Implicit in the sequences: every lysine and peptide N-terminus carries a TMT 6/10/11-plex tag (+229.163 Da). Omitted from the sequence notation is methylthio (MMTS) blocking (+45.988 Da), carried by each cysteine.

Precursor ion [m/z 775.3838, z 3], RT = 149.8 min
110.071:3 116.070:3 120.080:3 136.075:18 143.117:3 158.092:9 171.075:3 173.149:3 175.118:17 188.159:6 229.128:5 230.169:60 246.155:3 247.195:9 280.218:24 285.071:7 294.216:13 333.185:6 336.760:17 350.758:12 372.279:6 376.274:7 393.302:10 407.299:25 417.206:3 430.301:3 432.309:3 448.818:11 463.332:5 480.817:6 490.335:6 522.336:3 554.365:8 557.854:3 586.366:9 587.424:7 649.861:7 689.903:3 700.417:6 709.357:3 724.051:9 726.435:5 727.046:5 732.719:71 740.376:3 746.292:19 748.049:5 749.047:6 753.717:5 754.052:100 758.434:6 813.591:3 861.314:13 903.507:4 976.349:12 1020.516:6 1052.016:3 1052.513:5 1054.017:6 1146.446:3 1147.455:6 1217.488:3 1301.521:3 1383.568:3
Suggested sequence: KLLM[+15.9949]M[+15.9949]AGIDDCYTSAR
ID confidence: confident, 99%
Formula: C92[13C]8H168N22[15N]2O30S4
Calculated monoisotopic mass: 2323.1450 Da
Precursor error: -6.6 ppm
Bonds covered: 12 of 15
Stretches of unproven order: G7-I8, C11-T13
Assigned peaks:
175.118 → y1
246.155 → y2
333.185 → y3
746.292 → y6
861.314 → y7
976.349 → y8
1146.446 → y10
1217.488 → y11
587.424 → b1
294.216 → b1^2
350.758 → b2^2
813.591 → b3
407.299 → b3^2
480.817 → b4^2
158.092 → y1-NH3
229.128 → y2-NH3
417.206 → y4-NH3
754.052 → prec-CH4SO^3
136.075 → Y immonium
230.169 → intact tag

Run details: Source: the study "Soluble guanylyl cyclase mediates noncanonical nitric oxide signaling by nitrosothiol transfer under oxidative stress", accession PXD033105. Species listed for the study: Mus musculus and Rattus norvegicus. Cleavage enzyme: trypsin. MS/MS acquired on Q Exactive HF.